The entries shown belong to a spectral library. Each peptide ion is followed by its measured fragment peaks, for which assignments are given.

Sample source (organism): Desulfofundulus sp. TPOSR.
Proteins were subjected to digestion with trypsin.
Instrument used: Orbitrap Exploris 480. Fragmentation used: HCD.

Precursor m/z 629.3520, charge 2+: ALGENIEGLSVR
[110.072,5]
[120.082,10]
[129.103,12]
[136.076,10]
[157.134,66] a2
[171.114,5] internal LG
[175.120,12] y1
[185.130,26] b2
[187.072,10] internal GE
[200.140,6]
[235.146,7]
[242.151,14] b3
[300.158,5] internal LGE
[301.116,13] internal GEN
[361.222,16] y3
[414.201,7] internal LGEN
[440.211,6]
[468.207,11] b5-NH3
[485.236,6] b5
[498.252,13]
[527.285,11]
[531.328,48] y5
[571.401,6]
[573.317,12]
[598.324,5] b6
[613.315,5]
[620.333,5]
[642.363,5] y6-H2O
[660.371,100] y6
[769.401,13]
[773.457,36] y7
[814.520,5]
[887.499,53] y8
[898.449,7]
[934.493,5]
[995.504,14]
[1016.549,14] y9
[1056.545,5] y10-NH3
[1058.596,5]
[1073.565,90] y10
Conf.: 90%

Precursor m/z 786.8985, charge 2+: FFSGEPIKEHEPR
[120.081,25] immonium F
[129.103,27]
[136.077,12]
[244.131,10]
[267.151,18] a2
[272.174,31] y2
[295.147,8] b2
[302.100,6]
[366.132,7]
[412.188,15]
[421.177,6] internal FSGE
[430.196,32]
[486.371,9]
[503.280,25] y8++
[507.258,12]
[515.288,12]
[525.268,55]
[538.279,10] y4
[543.280,81]
[610.359,10]
[628.371,11]
[638.352,32]
[639.829,16] y11++
[640.331,20] y11++ M+1
[656.365,100]
[667.317,7] y5
[713.372,8] y12++
[713.874,11] y12++ M+1
[769.452,75]
[777.893,7] precursor-H2O++
[778.391,14] b7
[795.412,10] y6
[835.466,26]
[908.494,6] y7
[917.007,11]
[998.534,7]
[1005.553,45] y8
[1007.542,7]
[1278.664,15] y11
[1301.638,10] b11
Conf.: 99%

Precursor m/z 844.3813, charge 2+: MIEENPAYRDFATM
[104.054,21] immonium M
[120.081,13] immonium F
[129.103,16]
[150.059,17] y1
[172.116,13]
[173.094,8] internal AT
[212.140,36]
[217.138,100] a2
[231.150,10]
[241.083,9] internal EE-H2O
[245.133,44] b2
[251.107,31] y2
[259.094,10] internal EE
[314.188,24]
[355.126,9] internal EEN-H2O
[373.138,13] internal EEN
[374.178,23] b3
[405.215,13]
[437.217,8]
[440.238,9]
[503.219,14] b4
[531.260,8]
[633.311,50]
[644.338,8]
[730.366,8]
[740.343,17] y6
[796.442,41]
[797.430,20]
[903.409,15] y7
[974.444,10] y8
[1053.491,7] y9-H2O
[1071.499,94] y9
[1185.545,29] y10
[1219.534,8]
[1314.592,19] y11
[1315.571,18]
[1367.633,9]
[1409.666,9] a12
[1437.657,12] b12
[1443.627,31] y12
Conf.: 99%

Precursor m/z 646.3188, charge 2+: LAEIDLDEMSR
[102.055,7] immonium E
[110.072,3]
[129.103,9]
[136.076,7]
[156.078,3]
[157.134,38] a2
[173.094,4] internal AE-CO
[175.121,4] y1
[185.129,54] b2
[197.129,6]
[200.141,5]
[201.089,9] internal AE
[201.125,4] internal ID-CO
[215.141,11] internal EI-CO
[225.125,3] internal EI-H2O
[229.120,4] internal ID
[243.136,3] internal EI
[253.131,6]
[262.154,4] y2
[286.178,3] a3
[314.173,43] b3
[340.150,5] internal EID-H2O
[344.148,7] internal DLD
[358.165,3] internal EID
[393.193,7] y3
[399.263,4]
[429.202,4] internal AEID
[483.237,4]
[522.236,22] y4
[542.288,4] b5
[637.263,35] y5
[703.379,7]
[750.349,37] y6
[785.092,3]
[834.428,4]
[865.377,100] y7
[978.461,54] y8
[1089.503,8] y9-H2O
[1107.504,49] y9
[1178.543,24] y10
Conf.: 99%

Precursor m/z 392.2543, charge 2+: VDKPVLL
[120.081,69]
[129.103,8]
[132.103,25] y1
[141.103,10]
[166.088,4]
[169.098,8]
[169.136,4]
[187.108,5] a2
[191.119,59]
[197.129,8]
[215.103,5] b2
[219.114,14]
[219.150,5]
[226.120,4]
[245.188,9] y2
[256.167,6]
[277.120,4]
[290.199,6]
[308.679,5]
[310.214,9] internal PVL
[312.709,7]
[357.161,5]
[406.198,5]
[438.314,5]
[440.249,6] b4
[441.310,13] y4
[465.273,17]
[468.248,7]
[525.342,5]
[539.323,15] b5
[545.253,4]
[553.333,7]
[564.341,100]
[569.404,9] y5
[581.330,5]
[616.352,19]
[652.411,9] b6
[684.432,21] y6
[687.389,7]
[711.410,22]
Conf.: 99%